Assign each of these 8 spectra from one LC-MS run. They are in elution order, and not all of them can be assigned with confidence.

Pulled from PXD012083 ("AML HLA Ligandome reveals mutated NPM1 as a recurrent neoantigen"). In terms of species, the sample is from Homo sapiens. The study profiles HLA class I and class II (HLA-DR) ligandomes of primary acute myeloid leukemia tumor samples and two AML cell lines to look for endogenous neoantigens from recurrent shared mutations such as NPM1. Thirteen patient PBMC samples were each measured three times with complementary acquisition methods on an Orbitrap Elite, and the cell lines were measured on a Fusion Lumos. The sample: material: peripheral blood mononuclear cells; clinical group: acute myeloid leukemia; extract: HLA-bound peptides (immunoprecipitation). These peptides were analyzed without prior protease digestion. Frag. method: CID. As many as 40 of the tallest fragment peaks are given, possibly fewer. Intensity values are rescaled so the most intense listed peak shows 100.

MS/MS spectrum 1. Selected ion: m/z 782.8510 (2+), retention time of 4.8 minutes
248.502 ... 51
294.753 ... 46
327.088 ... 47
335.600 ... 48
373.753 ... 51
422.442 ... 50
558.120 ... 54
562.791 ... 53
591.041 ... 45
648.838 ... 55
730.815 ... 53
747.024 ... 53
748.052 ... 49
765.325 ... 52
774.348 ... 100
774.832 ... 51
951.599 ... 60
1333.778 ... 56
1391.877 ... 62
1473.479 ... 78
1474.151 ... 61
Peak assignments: none made
Putative peptide: no peptide assigned

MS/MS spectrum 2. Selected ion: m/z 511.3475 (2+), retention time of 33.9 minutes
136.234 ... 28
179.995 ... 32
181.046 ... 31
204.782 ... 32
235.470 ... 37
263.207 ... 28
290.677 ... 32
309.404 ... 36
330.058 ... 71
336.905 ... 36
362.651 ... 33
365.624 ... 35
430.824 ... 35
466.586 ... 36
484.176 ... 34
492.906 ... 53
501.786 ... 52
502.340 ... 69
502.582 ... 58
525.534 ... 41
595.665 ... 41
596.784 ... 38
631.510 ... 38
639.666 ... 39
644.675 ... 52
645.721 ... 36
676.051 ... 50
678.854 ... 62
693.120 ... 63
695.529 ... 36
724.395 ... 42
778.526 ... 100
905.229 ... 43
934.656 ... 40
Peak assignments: none made
Putative peptide: unidentified

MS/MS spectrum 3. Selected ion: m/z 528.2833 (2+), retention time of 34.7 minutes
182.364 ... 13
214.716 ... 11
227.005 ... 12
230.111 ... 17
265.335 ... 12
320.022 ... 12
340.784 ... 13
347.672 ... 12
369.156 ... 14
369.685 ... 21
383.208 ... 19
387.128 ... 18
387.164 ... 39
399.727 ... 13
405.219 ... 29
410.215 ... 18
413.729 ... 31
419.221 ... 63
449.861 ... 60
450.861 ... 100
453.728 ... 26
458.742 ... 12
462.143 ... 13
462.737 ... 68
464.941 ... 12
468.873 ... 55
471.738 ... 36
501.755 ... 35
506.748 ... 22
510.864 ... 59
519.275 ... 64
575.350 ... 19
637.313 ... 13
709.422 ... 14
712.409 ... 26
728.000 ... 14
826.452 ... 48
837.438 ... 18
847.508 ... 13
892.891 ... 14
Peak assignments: y5 = 575.350; y6 +H = 712.409; y7 +N = 826.452; y7^2+ = 413.729; b2 +TQ = 230.111; b5 +NHR = 637.313; b6^2+ +T = 369.685; b7 +V = 837.438; b7^2+ = 419.221; b8^2+ +S = 462.737; y7-17^2+ = 405.219; b7-18^2+ = 410.215; b8-18^2+ = 453.728; prec-18^2+ = 519.275
Putative peptide: TQNHRTVSL, probability 98%
Elemental formula: C43H74N16O15
Explained intensity: 42%
Bond coverage: 7 of 8
From protein: fMet-Leu-Phe receptor (FPR1, P21462)
Organism: Homo sapiens
Order not fixed by the main ion series: T1-Q2

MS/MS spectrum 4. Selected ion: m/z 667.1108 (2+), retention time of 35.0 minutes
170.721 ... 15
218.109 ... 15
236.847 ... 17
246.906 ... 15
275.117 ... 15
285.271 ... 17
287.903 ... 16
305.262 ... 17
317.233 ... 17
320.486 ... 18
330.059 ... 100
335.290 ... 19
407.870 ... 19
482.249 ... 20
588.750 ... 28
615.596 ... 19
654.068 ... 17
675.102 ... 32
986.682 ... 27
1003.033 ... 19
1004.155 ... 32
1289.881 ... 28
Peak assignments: none made
Putative peptide: unassigned

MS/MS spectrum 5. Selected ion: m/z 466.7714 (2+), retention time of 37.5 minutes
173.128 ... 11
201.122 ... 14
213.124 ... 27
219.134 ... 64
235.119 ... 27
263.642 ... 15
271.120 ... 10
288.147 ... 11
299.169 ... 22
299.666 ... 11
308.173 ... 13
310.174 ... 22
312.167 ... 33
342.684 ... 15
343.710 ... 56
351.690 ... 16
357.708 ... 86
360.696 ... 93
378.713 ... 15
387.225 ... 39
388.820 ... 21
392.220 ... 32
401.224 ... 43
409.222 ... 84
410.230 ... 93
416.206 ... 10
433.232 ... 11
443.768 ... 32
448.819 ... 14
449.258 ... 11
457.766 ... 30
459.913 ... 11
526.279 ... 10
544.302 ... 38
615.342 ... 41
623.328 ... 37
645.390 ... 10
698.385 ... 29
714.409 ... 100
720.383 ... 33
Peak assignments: y2 +SL = 219.134; y6 = 645.390; b2 +MR = 288.147; b3 +Q = 416.206; b4 +K = 544.302; b5 +A = 615.342; b5^2+ = 308.173; b6 +V = 714.409; b6^2+ = 357.708; b7^2+ +S = 401.224; y2-18 = 201.122; b2-17 = 271.120; b5-18^2+ = 299.169; b7-18^2+ = 392.220; prec-18^2+ = 457.766
Putative peptide: MRQKAVSL, probability 90%
Elemental formula: C39H73N13O11S
Explained intensity: 41%
Bond coverage: 6 of 7
From protein: Interferon alpha-inducible protein 6 (IFI6, P09912)
Organism: Homo sapiens
Order not fixed by the main ion series: M1-R2

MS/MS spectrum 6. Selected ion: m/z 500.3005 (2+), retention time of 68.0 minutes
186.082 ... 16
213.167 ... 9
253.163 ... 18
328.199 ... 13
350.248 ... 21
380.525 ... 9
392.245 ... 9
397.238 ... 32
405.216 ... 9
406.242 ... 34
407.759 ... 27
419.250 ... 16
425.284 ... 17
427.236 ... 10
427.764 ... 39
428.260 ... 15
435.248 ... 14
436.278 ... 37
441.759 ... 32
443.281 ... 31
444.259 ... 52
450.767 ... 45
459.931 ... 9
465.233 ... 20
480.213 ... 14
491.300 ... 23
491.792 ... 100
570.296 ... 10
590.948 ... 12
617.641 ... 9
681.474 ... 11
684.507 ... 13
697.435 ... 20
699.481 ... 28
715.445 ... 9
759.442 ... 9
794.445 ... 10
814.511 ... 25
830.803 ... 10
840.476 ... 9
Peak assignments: none made
Putative peptide: unknown

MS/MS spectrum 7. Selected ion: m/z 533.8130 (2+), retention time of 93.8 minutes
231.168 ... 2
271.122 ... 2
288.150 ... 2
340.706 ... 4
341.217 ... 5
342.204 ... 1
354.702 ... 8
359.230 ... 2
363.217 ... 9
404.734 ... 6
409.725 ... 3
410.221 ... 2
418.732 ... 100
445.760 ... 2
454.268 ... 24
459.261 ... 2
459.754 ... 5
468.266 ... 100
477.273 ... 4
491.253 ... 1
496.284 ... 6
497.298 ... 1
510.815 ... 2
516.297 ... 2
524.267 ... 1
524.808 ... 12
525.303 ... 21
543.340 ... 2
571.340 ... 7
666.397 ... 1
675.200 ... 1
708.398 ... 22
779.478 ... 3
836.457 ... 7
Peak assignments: y2 +VL = 231.168; y3 +Q = 359.230; y4 +H = 496.284; y6 +GL = 666.397; y7 +L = 779.478; b2 +MR = 288.150; b5 +LGL = 571.340; b6 +H = 708.398; b6^2+ = 354.702; b7 +Q = 836.457; b7^2+ = 418.732; b8^2+ +V = 468.266; y3-18 = 341.217; y3-17 = 342.204; b2-17 = 271.122; b7-18^2+ = 409.725; b7-17^2+ = 410.221; b8-18^2+ = 459.261; b8-17^2+ = 459.754; a5 = 543.340; prec-18^2+ = 524.808; prec-17^2+ = 525.303
Putative peptide: MRLGLHQVL, probability 99%
Elemental formula: C47H83N15O11S
Explained intensity: 84%
Bond coverage: 6 of 8
From protein: Protein diaphanous homolog 1 (DIAPH1, O60610)
Organism: Homo sapiens
Order not fixed by the main ion series: M1-R2, G4-L5

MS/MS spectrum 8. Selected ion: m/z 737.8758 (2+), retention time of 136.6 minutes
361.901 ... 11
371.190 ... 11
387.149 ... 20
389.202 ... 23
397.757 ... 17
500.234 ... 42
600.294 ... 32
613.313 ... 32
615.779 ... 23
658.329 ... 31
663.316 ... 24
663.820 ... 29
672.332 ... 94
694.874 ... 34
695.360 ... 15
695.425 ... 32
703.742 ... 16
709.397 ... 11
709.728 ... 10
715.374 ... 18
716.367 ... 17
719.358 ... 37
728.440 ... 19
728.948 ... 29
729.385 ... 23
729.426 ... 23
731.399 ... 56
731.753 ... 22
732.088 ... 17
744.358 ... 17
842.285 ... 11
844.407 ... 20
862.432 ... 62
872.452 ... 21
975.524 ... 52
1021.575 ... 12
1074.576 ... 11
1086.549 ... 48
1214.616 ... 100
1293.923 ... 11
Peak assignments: y3 +QEI = 389.202; y6 +KDV = 731.399; y7 +M = 862.432; y8 +L = 975.524; y9 +V = 1074.576; b5 = 500.234; b6 +L = 613.313; b7 +M = 744.358; b8 +K = 872.452; b10 +DV = 1086.549; b11 +Q = 1214.616; b12^2+ +E = 672.332; y3-18 = 371.190; y7-18 = 844.407; b12-18^2+ = 663.316; b12-17^2+ = 663.820; a7 = 716.367; int. DGDV = 387.149
Putative peptide: LDGDVLMKDVQEI, probability 99%
Elemental formula: C63H107N15O23S
Explained intensity: 60%
Bond coverage: 8 of 12
From protein: Protein LLP homolog (LLPH, Q9BRT6)
Organism: Homo sapiens
Order not fixed by the main ion series: L1-D4, D9-V10